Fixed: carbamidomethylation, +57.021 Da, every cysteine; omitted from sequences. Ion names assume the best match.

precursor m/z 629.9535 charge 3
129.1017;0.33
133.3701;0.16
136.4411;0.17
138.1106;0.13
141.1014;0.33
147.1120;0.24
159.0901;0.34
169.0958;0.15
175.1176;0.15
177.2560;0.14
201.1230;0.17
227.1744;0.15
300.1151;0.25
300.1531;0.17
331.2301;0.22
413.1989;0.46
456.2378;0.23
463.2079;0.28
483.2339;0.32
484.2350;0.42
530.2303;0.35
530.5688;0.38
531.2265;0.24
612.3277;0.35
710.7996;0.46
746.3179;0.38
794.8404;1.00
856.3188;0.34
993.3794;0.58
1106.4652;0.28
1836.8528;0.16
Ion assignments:
794.84 → y12^2
993.38 → y7
710.80 → y10^2
530.57 → y12^3 isotope
746.32 → y11^2
530.23 → y12^3
159.09 → immonium W
856.32 → y6
141.10 → PA-CO internal
483.23 → PAWQ internal
463.21 → y3
1106.47 → y8
300.15 → b3
169.10 → PA internal
175.12 → y1
Sequences that fit:
1. ADIPAWQIHDYDQCR (confident, 99%)
PTMs: only the fixed ones
Chemical formula: C82H118N24O26S
Monoisotopic mass: 1886.8370 Da
Error: +0.9 ppm
Backbone bonds with an ion: 8 of 14
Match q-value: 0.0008
From protein: Ribosomal protein L13 (mrpl-13, Q95QL2)
Location: 93-107
Organism: Caenorhabditis elegans
Observed mass: 1886.839 Da
Order not fixed by the main ion series: A1-I3, W6-Q7, D10-D12, Q13-C14

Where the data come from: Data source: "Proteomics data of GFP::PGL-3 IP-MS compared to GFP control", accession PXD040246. Sample from Caenorhabditis elegans. Experimental condition: material: embryos; treatment: heat stress (26 °C); extract: GFP-Trap immunoprecipitation. Protease used: trypsin. Spectra were acquired by HCD fragmentation; the instrument was Orbitrap Exploris 480.